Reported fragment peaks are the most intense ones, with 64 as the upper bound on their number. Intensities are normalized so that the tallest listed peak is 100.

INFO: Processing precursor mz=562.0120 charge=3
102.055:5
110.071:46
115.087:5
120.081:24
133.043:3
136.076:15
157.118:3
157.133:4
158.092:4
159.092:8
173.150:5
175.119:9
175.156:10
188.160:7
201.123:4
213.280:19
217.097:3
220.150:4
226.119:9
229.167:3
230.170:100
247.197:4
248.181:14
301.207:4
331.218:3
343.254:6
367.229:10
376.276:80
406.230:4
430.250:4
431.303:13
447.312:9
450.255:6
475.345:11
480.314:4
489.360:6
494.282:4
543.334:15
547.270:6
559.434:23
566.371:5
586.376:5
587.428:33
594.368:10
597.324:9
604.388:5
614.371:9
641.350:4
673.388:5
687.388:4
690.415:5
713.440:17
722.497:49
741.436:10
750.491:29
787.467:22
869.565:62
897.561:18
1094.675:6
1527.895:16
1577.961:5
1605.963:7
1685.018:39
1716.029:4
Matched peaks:
y1 +K(tmt): 376.276
y3 +QW: 690.415
y4 +P: 787.467
b1 +(tmt)-K(tmt): 587.428
b2 +Y: 750.491
b3 +F: 897.561
y3-NH3: 673.388
a1: 559.434
a2: 722.497
a3: 869.565
int(PQ): 226.119
Imm-F: 120.081
Imm-Y: 136.076
Imm-W: 159.092
tag ion: 230.170
Top candidate: (tmt)-K(tmt)YFPQWK(tmt)
Assignment confidence: near certain, 98%
Other candidates: none
Monoisotopic mass: 1683.0117 Da
Bond coverage: 5 of 6
Protein match: Pepsin A-3 (PGA3, P0DJD8)
Position in protein: 52-58

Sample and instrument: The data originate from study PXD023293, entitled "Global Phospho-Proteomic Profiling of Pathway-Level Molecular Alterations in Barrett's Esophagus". The sample material stems from Homo sapiens. Sample details: material: esophageal biopsy; multiplexed: Barrett's esophagus, paired adjacent normal and non-Barrett's control biopsies. Protein cleavage by trypsin. What were the spectra measured on? Q Exactive HF-X. Multiply charged fragments may be listed at their singly charged m/z, since the data were charge-deconvoluted.